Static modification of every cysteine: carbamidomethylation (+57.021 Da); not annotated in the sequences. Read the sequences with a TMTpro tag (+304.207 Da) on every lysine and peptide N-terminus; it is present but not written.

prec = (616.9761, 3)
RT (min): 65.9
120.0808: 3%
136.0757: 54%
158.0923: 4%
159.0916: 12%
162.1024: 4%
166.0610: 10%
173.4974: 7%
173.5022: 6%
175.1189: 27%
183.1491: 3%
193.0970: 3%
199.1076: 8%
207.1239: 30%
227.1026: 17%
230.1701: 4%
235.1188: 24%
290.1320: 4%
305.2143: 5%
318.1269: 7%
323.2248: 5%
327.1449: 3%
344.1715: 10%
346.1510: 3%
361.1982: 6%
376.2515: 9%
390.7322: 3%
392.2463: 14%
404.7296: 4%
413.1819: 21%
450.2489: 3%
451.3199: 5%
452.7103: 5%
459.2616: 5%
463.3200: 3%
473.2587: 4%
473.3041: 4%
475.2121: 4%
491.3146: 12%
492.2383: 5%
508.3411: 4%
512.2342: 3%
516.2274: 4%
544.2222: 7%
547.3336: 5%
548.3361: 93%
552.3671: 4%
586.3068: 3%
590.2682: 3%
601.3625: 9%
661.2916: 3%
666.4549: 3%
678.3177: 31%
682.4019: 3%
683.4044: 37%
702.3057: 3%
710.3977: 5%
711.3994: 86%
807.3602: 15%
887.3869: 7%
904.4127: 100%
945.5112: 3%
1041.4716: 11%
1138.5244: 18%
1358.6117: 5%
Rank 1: SVGYPHPEWMWR (very strong)
Mods: only the fixed ones
Elemental formula: C81[13C]7H122N20[15N]2O20S
Calculated monoisotopic mass: 1847.9102 Da
Error: -2.0 ppm
Matched intensity: 85%
Bond coverage: 11 of 11
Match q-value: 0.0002
Source protein: Neuroplastin (Nptn, P97546)
Position in protein: 260-271
Taxon: Rattus norvegicus
Observed mass: 1847.906 Da
Matched peaks: {"imm. Y": 136.0757, "y1-NH3": 158.0923, "imm. W": 159.0916, "y1": 175.1189, "internal-PE-CO": 199.1076, "internal-PH-CO": 207.1239, "internal-PE": 227.1026, "internal-PH": 235.1188, "internal-WM-CO": 290.1320, "intact tag": 305.2143, "internal-WM": 318.1269, "y2-NH3": 344.1715, "y2": 361.1982, "b1": 392.2463, "internal-PEW": 413.1819, "y6++": 452.7103, "a2": 463.3200, "b6++": 473.2587, "b2-H2O": 473.3041, "y3-NH3": 475.2121, "b2": 491.3146, "y3": 492.2383, "y7-H2O++": 512.2342, "internal-PEWM": 544.2222, "b3": 548.3361, "b8++": 586.3068, "y4-NH3": 661.2916, "y4": 678.3177, "a4": 683.4044, "b4": 711.3994, "y5": 807.3602, "y6-NH3": 887.3869, "y6": 904.4127, "b6": 945.5112, "y7": 1041.4716, "y8": 1138.5244, "y10": 1358.6117}

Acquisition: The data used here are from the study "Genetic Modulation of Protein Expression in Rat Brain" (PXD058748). The origin of the sample is Rattus norvegicus. Sample details: material: whole brain. Cleaved with trypsin. Peptides were fragmented with HCD and the spectra were recorded on Orbitrap Fusion.